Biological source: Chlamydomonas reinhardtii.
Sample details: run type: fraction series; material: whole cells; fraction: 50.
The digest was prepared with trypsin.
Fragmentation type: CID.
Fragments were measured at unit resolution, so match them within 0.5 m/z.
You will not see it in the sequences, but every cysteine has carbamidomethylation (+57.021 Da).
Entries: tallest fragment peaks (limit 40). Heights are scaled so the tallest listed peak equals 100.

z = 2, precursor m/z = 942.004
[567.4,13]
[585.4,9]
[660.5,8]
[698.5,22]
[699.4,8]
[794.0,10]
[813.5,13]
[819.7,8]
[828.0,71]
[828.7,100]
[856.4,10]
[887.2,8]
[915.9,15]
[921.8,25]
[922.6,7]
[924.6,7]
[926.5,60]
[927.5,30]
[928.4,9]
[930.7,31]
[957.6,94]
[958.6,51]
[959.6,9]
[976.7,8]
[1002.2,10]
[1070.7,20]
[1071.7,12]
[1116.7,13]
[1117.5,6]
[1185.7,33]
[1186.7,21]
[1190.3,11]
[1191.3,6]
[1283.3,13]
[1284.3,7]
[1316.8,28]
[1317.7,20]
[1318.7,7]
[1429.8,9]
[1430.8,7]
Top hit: LDPQLMDLPSLTALAER
Chance of being right: 90%
Other contenders: n/a
Modifications: none
Formula: C82H139N21O27S
Calculated mass: 1881.9870 Da
Explained intensity: 61%
Bond coverage: 7 of 16
Protein match: Low-CO2 inducible protein LCIC (LciC, Q75NZ1)
Location: 251-267
Neutral mass: 1881.993 Da
Residues the ladder does not order: L1-D2, P3-Q4, P9-L11, T12-R17
Interpreted peaks: b5 at 567.4, y6 at 660.5, b6 at 698.5, b6+i at 699.4, b7 at 813.5, y15(2+) at 828.0, b8 at 926.5, b8+i at 927.5, y9 at 957.6, y9+i at 958.6, y10 at 1070.7, y10+i at 1071.7, y11 at 1185.7, y11+i at 1186.7, y12 at 1316.8, y12+i at 1317.7, y13 at 1429.8, y13+i at 1430.8